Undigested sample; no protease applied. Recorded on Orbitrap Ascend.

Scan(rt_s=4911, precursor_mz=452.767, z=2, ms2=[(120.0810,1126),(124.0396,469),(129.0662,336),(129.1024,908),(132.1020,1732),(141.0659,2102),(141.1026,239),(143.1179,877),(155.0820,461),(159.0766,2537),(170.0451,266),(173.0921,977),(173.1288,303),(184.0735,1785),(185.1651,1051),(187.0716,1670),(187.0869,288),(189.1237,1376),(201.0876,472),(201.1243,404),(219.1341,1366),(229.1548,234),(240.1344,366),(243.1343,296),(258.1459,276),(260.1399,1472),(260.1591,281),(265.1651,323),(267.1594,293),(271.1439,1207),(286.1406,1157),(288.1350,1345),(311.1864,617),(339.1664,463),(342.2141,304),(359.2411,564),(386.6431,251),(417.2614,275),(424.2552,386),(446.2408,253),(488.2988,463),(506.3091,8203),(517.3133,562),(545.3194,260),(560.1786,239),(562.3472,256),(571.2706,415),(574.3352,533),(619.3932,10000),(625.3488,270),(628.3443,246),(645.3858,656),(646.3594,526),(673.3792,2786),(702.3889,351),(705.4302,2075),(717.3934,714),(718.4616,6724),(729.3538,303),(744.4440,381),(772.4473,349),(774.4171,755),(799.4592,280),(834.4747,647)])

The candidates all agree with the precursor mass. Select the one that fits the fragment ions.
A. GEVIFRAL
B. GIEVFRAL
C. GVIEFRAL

Choose A, GEVIFRAL. Matched b and y fragment ions: 9 for A, 5 for B and 5 for C.

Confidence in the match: confident
Peak annotations: 120.0810 = imm(F) | 132.1020 = y1+ | 159.0766 = a2+ | 187.0716 = b2+ | 258.1459 = a3+ | 286.1406 = b3+ | 342.2141 = y3-NH3+ | 359.2411 = y3+ | 417.2614 = int. IFR | 424.2552 = y7++ | 488.2988 = y4-H2O+ | 506.3091 = y4+ | 619.3932 = y5+ | 702.3889 = b6+ | 718.4616 = y6+